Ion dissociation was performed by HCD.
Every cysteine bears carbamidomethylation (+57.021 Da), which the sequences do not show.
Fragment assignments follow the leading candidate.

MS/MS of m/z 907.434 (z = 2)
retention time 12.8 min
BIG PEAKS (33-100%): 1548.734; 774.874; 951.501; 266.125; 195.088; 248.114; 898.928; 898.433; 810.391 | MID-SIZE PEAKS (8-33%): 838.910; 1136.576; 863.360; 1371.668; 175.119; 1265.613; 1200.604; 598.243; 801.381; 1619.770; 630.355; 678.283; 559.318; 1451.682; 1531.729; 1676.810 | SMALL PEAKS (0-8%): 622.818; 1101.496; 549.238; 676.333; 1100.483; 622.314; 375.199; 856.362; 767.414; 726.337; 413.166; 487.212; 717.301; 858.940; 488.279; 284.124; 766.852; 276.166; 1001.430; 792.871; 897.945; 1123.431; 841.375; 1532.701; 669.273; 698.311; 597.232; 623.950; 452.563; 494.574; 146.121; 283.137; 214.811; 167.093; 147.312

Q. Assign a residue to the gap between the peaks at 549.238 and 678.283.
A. gap=129.045; residue=glutamate (E); residue mass=129.043

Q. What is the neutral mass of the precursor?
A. (m/z − 1.00728) × 2 = 1812.853 Da.

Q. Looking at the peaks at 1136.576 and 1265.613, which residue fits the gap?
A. The gap equals 129.037 and corresponds to glutamate (E), which has a residue mass of 129.043.

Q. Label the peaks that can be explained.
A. {"175.119": "y1 +R", "375.199": "y3 +AE", "488.279": "y4 +L", "559.318": "y5 +A", "630.355": "y6 +A", "767.414": "y7 +H", "951.501": "y9 +PS", "1136.576": "y11 +GQ", "1265.613": "y12 +E", "1451.682": "y14 +GE", "726.337": "y14++", "1548.734": "y15 +P", "774.874": "y15++", "1619.770": "y16 +A", "810.391": "y16++", "1676.810": "y17 +G", "838.910": "y17++", "195.088": "b2 +HG", "266.125": "b3 +A", "549.238": "b6 +PGE", "678.283": "b7 +E", "863.360": "b9 +GQ", "1531.729": "y15-NH3", "801.381": "y16-H2O++", "248.114": "b3-H2O", "717.301": "b8-H2O", "167.093": "a2", "898.433": "p-H2O++", "898.928": "p-NH3++", "283.137": "int. GQP", "284.124": "int. PGE", "413.166": "int. PGEE", "598.243": "int. PGEEGQ"}

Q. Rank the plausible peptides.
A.
* HGAPGEEGQPSHAALAER | 99%

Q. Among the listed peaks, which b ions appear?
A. b2, b3, b6, b7 and b9.

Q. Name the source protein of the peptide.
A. Speckle targeted PIP5K1A-regulated poly(A) polymerase (TUT1, Q9H6E5), residues 721 to 738.